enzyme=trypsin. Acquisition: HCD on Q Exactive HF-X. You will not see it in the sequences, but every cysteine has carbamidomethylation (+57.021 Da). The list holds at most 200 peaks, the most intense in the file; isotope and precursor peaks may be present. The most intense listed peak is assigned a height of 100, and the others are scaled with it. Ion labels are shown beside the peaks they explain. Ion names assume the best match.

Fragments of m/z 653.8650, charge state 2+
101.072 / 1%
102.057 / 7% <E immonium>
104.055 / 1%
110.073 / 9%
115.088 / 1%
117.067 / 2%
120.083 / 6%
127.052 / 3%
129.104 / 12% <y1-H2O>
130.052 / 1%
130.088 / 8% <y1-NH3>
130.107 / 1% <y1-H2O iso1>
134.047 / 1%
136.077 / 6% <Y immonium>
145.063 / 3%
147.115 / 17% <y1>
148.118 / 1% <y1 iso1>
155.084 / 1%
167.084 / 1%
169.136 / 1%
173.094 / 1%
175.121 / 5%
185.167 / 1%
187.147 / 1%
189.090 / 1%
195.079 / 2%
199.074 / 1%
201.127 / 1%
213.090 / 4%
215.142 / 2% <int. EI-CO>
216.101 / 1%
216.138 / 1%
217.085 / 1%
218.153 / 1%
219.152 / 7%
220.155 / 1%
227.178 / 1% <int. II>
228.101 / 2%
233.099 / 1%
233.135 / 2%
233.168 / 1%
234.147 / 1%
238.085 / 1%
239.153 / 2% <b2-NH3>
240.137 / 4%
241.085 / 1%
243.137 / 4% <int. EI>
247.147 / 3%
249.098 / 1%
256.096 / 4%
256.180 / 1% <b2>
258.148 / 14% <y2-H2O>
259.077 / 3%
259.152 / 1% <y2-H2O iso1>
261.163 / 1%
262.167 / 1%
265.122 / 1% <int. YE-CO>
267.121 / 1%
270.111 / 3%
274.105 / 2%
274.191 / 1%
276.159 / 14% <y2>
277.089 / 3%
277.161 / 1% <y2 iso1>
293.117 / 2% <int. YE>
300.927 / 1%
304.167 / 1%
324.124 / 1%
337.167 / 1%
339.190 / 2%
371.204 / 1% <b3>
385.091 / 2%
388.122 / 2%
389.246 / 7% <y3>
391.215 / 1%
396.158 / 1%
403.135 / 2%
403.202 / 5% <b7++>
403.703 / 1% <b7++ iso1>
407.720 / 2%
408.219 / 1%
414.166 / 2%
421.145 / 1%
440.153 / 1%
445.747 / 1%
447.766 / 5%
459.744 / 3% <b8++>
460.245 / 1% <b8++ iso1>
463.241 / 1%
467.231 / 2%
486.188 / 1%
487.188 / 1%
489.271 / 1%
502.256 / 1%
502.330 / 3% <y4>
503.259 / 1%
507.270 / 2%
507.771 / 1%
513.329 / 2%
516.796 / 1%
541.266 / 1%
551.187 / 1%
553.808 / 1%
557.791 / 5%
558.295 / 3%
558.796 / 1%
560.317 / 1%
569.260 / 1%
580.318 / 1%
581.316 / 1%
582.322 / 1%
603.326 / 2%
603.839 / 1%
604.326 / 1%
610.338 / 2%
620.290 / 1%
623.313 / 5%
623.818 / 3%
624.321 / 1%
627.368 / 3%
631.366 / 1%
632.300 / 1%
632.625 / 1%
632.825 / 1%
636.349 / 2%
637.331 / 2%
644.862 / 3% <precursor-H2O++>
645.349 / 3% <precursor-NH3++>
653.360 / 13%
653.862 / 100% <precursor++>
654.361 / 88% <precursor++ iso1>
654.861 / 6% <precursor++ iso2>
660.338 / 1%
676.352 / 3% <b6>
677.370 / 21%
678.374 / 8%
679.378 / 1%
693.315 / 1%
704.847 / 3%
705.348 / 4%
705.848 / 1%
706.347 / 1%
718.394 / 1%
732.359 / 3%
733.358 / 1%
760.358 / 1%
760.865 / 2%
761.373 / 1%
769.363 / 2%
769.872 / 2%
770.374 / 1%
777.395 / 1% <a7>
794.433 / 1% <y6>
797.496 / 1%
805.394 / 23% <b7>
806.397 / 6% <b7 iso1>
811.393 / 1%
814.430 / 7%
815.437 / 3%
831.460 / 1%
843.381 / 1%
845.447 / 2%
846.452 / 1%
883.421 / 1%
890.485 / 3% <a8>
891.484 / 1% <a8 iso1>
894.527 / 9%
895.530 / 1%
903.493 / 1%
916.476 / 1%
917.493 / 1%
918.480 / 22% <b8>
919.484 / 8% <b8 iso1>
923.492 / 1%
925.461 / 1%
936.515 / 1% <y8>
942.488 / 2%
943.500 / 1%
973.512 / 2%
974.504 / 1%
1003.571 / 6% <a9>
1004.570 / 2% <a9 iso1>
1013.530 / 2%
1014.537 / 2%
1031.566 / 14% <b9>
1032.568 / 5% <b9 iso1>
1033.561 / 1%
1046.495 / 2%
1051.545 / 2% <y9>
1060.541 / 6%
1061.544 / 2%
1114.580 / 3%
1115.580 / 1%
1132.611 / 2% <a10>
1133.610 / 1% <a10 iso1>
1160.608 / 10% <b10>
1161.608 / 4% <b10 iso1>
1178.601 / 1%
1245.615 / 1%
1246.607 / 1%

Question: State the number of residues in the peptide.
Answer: A total of 11 residues.

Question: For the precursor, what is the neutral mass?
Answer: 1305.715 Da = 2 × (m/z − 1.00728).

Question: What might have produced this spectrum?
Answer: VRDAAYEIIEK - confident

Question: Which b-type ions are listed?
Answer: b2, b3, b6, b7, b8, b9 and b10.

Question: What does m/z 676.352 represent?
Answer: The peak at m/z 676.352 is b6: the first 6 residues (VRDAAY), charge 1+.